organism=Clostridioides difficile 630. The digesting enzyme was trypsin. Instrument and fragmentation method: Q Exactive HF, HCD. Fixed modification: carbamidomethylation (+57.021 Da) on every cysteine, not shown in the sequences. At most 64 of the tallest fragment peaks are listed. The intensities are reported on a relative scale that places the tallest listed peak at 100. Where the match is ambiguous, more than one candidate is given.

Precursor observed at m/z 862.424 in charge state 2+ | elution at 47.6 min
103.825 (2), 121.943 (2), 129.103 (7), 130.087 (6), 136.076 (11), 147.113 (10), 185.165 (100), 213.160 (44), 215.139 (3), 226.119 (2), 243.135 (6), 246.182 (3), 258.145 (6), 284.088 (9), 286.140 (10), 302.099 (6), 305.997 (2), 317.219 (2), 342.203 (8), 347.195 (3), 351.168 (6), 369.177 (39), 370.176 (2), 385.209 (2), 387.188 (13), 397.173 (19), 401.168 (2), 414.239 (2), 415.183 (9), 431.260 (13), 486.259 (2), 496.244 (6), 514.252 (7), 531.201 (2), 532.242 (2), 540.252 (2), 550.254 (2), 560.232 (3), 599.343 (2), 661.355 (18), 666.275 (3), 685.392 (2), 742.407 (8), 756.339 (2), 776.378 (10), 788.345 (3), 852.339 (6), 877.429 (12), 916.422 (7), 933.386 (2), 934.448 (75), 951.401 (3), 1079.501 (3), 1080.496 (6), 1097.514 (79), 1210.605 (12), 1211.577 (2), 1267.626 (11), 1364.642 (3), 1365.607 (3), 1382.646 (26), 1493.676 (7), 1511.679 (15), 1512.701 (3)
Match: VIEDGIYGTDTENAVK - 0.99
Modified residues: none
Calculated mass: 1722.8312 Da
Bond coverage: 13 of 15
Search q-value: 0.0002
Taxon: Clostridioides difficile
Neutral mass: 1722.833 Da
Order not shown by the fragments: V1-I2, T11-E12
Fragment ions: y1 = 147.113, y2 = 246.182, y3 = 317.219, y4 = 431.260, y6 = 661.355, y7 = 776.378, y8 = 877.429, y9 = 934.448, y10 = 1097.514, y11 = 1210.605, y12 = 1267.626, y13 = 1382.646, y14 = 1511.679, b2 = 213.160, b3 = 342.203, b5 = 514.252, y1-H2O = 129.103, y1-NH3 = 130.087, y4-NH3 = 414.239, y10-H2O = 1079.501, y10-NH3 = 1080.496, y10-H2O^2 = 540.252, y13-H2O = 1364.642, y13-NH3 = 1365.607, y14-H2O = 1493.676, b5-H2O = 496.244, a2 = 185.165, a5 = 486.259, internal IE-CO = 215.139, internal IE = 243.135, internal EDG-H2O = 284.088, internal DGI = 286.140, internal EDG = 302.099, internal IEDG = 415.183, imm. Y = 136.076